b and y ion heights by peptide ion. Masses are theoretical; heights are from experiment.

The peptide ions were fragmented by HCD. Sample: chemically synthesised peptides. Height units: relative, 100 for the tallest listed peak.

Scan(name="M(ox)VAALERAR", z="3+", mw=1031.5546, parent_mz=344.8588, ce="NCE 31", moz=np.array([175.119,201.632,246.156,247.111,266.154,322.696,358.214,393.733,402.257,443.267,531.300,644.384,715.421]), height=np.array([28.00,15.00,8.00,2.00,9.00,21.00,33.01,100.00,1.00,22.00,2.00,2.00,2.00]), ann=["y1","y3++","y2","b2","y4++","y5++","y6++","y7++","y3","y8++","y4","y5","y6"])

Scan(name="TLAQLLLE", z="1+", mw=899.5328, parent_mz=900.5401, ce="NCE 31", moz=np.array([215.139,261.145,286.176,414.235,527.319,640.403,753.487]), height=np.array([73.00,17.00,32.01,77.00,100.00,49.00,7.00]), ann=["b2","y2","b3","b4","b5","b6","b7"])

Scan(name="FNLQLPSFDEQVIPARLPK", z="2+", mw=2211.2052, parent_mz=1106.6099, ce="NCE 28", moz=np.array([244.166,262.119,375.203,503.261,513.351,616.345,681.441,794.525,798.941,855.483,893.593,919.512,947.499,976.054,985.031,1033.076,1062.526,1150.694,1265.721,1412.790,1418.695,1499.822,1531.779,1596.874,1709.958,1838.017]), height=np.array([4.00,18.99,15.00,20.00,3.00,16.00,54.98,8.00,21.00,16.00,5.00,8.00,2.00,9.00,3.00,3.00,3.00,10.00,6.00,3.00,4.00,4.00,6.00,100.00,12.00,2.00]), ann=["y2","b2","b3","b4","y4","b5","y6","y7","y14++","y15++","y8","y16++","b8","y17++","b17++","y18++","b9","y10","y11","y12","b12","y13","b13","y14","y15","y16"])

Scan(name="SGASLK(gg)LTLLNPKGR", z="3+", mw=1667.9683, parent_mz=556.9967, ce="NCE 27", moz=np.array([145.061,175.119,216.098,229.148,232.140,286.169,303.130,342.711,360.235,399.253,416.214,436.745,449.777,457.288,493.287,506.319,571.331,627.388,658.352,683.930,684.415,727.446,762.965,771.436,791.475,797.499,872.484,898.547,985.568,1011.631,1098.652,1212.695]), height=np.array([27.00,3.00,27.00,12.00,5.00,10.00,15.00,11.00,3.00,11.00,7.00,3.00,25.00,52.98,4.00,54.98,47.00,100.00,15.00,54.00,60.01,89.99,21.00,7.00,6.00,16.00,9.00,18.99,12.00,12.00,5.00,2.00]), ann=["b2","y1","b3","y4++","y2","y5++","b4","y6++","y3","y7++","b5","b8++","y8++","y4","b9++","y9++","y5","y10++","b6","y11++","y6","y12++","y13++","b7","y14++","y7","b8","y8","b9","y9","b10","b11"])

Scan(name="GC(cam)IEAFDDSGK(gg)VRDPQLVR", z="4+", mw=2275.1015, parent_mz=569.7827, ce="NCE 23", moz=np.array([218.059,306.695,331.143,442.259,456.928,460.186,491.793,495.271,533.613,582.636,606.315,612.383,641.373,649.329,684.889,687.024,740.367,742.402,799.916,873.450,908.969,973.490]), height=np.array([68.99,4.00,13.00,6.00,8.00,5.00,6.00,8.00,10.00,27.00,45.00,8.00,5.00,62.01,18.01,100.00,5.00,15.00,38.99,22.00,45.00,9.00]), ann=["b2","y5++","b3","y7++","y11+++","b4","y8++","y12+++","y13+++","y14+++","y15+++","y5","y10++","y16+++","y11++","y17+++","y18+++","y12++","y13++","y14++","y15++","y16++"])

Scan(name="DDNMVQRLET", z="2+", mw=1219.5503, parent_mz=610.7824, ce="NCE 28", moz=np.array([120.066,231.061,249.108,345.104,362.192,430.190,476.145,486.732,495.755,518.293,551.253,575.213,646.352,703.272,745.420,859.373,876.461,972.457,990.504,1101.499]), height=np.array([29.00,24.00,8.00,91.99,3.00,23.00,42.99,6.00,2.00,38.99,3.00,12.00,100.00,2.00,93.99,21.00,25.00,23.00,9.00,15.00]), ann=["y1","b2","y2","b3","y3","b7++","b4","b8++","y8++","y4","b9++","b5","y5","b6","y6","b7","y7","b8","y8","b9"])